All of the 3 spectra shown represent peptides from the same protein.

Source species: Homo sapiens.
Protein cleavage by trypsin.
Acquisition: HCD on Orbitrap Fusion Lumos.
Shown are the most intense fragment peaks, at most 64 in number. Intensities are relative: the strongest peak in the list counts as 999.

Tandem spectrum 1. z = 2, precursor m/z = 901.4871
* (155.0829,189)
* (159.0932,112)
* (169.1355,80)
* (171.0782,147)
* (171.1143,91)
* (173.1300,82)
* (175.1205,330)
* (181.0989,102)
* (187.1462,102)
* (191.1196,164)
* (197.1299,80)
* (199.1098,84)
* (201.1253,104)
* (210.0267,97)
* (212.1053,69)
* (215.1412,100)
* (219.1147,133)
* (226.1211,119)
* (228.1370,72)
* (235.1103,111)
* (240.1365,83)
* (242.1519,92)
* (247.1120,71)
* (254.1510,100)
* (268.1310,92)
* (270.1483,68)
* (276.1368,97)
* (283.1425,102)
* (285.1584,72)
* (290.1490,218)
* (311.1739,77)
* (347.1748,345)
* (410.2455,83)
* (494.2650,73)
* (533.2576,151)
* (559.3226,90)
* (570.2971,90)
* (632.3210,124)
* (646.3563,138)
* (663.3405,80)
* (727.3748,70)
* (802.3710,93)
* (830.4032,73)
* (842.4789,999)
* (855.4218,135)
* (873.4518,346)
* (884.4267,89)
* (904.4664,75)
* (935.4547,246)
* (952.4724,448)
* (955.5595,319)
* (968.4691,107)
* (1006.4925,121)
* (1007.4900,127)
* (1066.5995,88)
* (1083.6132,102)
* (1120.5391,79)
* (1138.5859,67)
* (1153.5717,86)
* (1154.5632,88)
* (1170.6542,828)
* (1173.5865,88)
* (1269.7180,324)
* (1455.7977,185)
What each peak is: 175.1205 = y1; 290.1490 = y2; 559.3226 = y5; 646.3563 = y6; 842.4789 = y8; 955.5595 = y9; 1083.6132 = y10; 1170.6542 = y11; 1269.7180 = y12; 1455.7977 = y13; 219.1147 = b2; 347.1748 = b3; 533.2576 = b4; 632.3210 = b5; 1066.5995 = y10-NH3; 830.4032 = b7-NH3; 191.1196 = a2; 169.1355 = int. PV-CO; 197.1299 = int. PV; 242.1519 = int. QL; 276.1368 = int. FQ; 159.0932 = immonium W
Rank 1: AFQWVSQLPVSGVLDR
Posterior probability: 0.99
Lower-ranked matches: none found

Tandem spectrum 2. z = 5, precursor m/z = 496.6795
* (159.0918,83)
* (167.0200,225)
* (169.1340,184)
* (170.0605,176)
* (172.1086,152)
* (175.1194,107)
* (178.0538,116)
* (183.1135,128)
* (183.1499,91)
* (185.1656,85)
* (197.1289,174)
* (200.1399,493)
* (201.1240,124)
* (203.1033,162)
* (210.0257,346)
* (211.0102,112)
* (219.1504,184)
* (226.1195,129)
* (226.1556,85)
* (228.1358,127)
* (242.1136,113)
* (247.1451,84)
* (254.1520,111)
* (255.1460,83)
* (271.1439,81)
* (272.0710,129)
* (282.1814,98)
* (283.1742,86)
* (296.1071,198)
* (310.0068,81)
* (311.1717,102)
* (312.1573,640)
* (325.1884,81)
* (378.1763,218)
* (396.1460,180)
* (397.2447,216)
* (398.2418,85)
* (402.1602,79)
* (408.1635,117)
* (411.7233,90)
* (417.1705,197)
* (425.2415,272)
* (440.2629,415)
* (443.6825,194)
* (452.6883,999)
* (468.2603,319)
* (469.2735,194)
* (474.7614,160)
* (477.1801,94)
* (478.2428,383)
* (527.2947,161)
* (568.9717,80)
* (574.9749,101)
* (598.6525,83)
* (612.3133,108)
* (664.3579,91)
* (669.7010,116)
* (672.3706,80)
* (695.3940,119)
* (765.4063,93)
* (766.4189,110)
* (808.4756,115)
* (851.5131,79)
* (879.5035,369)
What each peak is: 175.1194 = y1; 172.1086 = y3 2+; 440.2629 = y4; 527.2947 = y5; 664.3579 = y6; 765.4063 = y7; 468.2603 = y9 2+; 672.3706 = y13 2+; 574.9749 = y16 3+; 598.6525 = y17 3+; 228.1358 = b2; 255.1460 = y2-NH3; 200.1399 = a2
Rank 1: NLFVVLAHEIGHTLGLTHSPAPR
Posterior probability: 0.99
Lower-ranked matches: none found

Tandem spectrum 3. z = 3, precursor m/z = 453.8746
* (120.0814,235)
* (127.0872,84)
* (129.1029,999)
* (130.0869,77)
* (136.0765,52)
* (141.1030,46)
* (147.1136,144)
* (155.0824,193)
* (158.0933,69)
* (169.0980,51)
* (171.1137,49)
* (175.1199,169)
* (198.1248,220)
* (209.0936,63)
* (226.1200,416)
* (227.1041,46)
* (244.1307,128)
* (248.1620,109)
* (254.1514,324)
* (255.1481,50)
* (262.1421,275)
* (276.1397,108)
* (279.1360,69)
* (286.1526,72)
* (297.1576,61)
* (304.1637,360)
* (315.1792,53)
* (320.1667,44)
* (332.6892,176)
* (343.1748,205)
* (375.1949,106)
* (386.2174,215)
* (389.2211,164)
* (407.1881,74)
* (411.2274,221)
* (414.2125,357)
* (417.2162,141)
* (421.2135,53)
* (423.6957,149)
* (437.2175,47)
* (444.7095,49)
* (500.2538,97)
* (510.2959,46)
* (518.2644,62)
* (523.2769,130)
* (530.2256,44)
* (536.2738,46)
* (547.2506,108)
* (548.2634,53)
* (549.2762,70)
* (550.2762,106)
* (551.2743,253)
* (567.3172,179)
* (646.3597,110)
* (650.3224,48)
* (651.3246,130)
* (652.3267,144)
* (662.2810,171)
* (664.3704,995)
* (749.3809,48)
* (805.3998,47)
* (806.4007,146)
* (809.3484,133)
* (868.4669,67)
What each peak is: 175.1199 = y1; 304.1637 = y2; 547.2506 = y4; 662.2810 = y5; 809.3484 = y6; 343.1748 = b3; 414.2125 = b4; 551.2743 = b5; 276.1397 = b5 2+; 407.1881 = b7 2+; 158.0933 = y1-NH3; 286.1526 = y2-H2O; 530.2256 = y4-NH3; 315.1792 = a3; 386.2174 = a4; 523.2769 = a5; 120.0814 = immonium F
Rank 1: RGEAHFDQDER
Posterior probability: 0.99
Lower-ranked matches: none found

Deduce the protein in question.
Matrix metalloproteinase-28 (MMP28, Q9H239).

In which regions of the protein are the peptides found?
AFQWVSQLPVSGVLDR (65-80), RGEAHFDQDER (213-223), NLFVVLAHEIGHTLGLTHSPAPR (233-255).

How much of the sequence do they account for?
That is 50 of 520 residues, so 10%.